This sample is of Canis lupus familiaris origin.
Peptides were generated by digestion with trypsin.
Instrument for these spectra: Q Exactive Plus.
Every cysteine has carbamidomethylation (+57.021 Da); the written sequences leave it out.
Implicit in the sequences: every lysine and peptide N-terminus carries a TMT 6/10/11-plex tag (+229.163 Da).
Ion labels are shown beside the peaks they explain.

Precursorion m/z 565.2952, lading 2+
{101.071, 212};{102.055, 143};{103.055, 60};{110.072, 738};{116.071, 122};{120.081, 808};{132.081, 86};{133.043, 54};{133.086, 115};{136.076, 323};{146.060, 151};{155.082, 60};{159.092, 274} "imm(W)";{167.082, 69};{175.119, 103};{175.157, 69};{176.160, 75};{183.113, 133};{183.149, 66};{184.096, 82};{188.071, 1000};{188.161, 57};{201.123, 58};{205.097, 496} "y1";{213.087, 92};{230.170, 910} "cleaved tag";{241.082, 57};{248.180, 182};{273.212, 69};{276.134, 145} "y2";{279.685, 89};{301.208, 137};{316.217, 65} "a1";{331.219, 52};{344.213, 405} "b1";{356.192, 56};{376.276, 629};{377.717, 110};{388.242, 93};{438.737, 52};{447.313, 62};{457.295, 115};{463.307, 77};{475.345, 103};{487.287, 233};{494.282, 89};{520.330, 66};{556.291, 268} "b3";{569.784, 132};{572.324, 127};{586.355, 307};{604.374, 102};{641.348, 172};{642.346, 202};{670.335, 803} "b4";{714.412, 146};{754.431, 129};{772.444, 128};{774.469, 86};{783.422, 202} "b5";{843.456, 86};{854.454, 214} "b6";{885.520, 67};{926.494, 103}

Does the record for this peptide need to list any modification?
No.

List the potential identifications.
NPDNIAAW
P(correct): 0.99
Also possible: none close

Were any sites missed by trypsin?
Zero.